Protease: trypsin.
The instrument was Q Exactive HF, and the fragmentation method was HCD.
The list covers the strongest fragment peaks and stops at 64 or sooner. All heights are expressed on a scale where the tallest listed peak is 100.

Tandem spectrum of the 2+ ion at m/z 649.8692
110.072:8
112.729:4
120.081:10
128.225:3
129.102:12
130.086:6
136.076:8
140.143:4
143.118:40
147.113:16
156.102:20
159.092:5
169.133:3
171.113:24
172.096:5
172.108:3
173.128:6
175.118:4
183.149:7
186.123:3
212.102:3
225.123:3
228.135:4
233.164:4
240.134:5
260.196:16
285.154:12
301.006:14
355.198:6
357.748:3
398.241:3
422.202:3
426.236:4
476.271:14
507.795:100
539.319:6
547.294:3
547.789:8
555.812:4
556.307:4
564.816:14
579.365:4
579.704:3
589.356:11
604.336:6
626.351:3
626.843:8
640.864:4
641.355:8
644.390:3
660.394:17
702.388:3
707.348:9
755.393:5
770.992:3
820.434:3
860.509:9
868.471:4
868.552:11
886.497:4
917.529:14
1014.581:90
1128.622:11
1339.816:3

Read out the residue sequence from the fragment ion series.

Converting the precursor at m/z 649.8692 (2+) to neutral mass gives 1297.724 Da.

For the y series, read from the C-terminus and start from water plus a proton (19.018):
y1 147.113: +128.095 = K
y2 260.196: +113.083 = L/I
y4 476.271: +216.075 = a gap that may be C + L/I, or D + T, or E + S (this step gives no order)
y5 589.356: +113.085 = L/I
y6 660.394: +71.038 = A
y 860.509: +200.115 = a gap that may be L/I + S, or T + V (this step gives no order)
y 917.529: +57.020 = G
y 1014.581: +97.052 = P
y 1128.622: +114.041 = N
From: last y ion; to: whole peptide (MH+); difference: 170.11 = a gap that may be A + V, or G + L/I (this step gives no order)

b series, read from the N-terminus, beginning at a proton (1.007):
b2 171.113: +170.106 = a gap that may be A + V, or G + L/I (this step gives no order)
b3 285.154: +114.041 = N

Putting the steps together: [gap 170.106]NPG[gap 200.115]AL[gap 216.075]LK. This is not a full sequence. Each L may be isoleucine.

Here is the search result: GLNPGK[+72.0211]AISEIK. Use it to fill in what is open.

170.106: GL, 170.106 by calculation
200.115: K[+72.0211], 200.116 by calculation
216.075: SE, 216.075 by calculation
Whole peptide: calculated 1297.724 Da, measured 1297.724.

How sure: 90%
Peak assignments: 507.795 y9 2+, 1014.581 y9, 143.118 a2, 171.113 b2, 660.394 y6, 147.113 y1, 260.196 y2, 917.529 y8, 564.816 y10 2+, 476.271 y4, 129.102 y1-H2O, 285.154 b3, 589.356 y5, 1128.622 y10, 860.509 y7, 641.355 precursor-NH3 2+, 539.319 int PGK[+72.0211]AI, 130.086 y1-NH3, 355.198 int PGK[+72.0211], 228.135 int LN, 640.864 precursor-H2O 2+, 426.236 int PGK[+72.0211]A, 555.812 y10-H2O 2+, 556.307 y10-NH3 2+, 212.102 int NP, 422.202 b5-NH3, 626.351 int PGK[+72.0211]AIS